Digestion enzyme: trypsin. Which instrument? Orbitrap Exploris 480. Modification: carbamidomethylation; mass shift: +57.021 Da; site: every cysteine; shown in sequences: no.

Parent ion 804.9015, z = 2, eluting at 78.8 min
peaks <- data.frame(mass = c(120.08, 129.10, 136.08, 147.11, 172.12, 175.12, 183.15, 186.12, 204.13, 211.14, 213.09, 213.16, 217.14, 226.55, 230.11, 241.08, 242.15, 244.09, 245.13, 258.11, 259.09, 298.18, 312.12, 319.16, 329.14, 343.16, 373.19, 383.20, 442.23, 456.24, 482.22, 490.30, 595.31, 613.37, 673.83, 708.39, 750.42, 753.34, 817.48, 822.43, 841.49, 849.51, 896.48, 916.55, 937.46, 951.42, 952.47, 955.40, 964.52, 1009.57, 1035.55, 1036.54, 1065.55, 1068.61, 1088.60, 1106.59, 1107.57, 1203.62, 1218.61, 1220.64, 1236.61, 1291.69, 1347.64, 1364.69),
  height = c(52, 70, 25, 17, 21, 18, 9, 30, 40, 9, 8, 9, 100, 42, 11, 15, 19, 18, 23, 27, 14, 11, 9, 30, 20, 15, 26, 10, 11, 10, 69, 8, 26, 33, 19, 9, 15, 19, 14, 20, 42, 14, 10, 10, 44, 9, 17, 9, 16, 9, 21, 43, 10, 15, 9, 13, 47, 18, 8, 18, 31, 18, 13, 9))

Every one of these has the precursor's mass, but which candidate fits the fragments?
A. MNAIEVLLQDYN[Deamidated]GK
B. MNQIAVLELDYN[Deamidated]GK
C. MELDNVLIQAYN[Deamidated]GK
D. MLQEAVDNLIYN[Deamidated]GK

D.

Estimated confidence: secure, 99%
Peak assignments:
147.11 → y1
204.13 → y2
319.16 → y3
482.22 → y4
595.31 → y5
708.39 → y6
822.43 → y7
937.46 → y8
1036.54 → y9
1107.57 → y10
1236.61 → y11
245.13 → b2
373.19 → b3
129.10 → y1-H2O
186.12 → y2-H2O
1218.61 → y11-H2O
1347.64 → y12-NH3
673.83 → y12-H2O++
217.14 → a2
230.11 → internal-QE-CO
242.15 → internal-LQ
258.11 → internal-QE
329.14 → internal-QEA
442.23 → internal-LQEA
456.24 → internal-DNLI
136.08 → imm. Y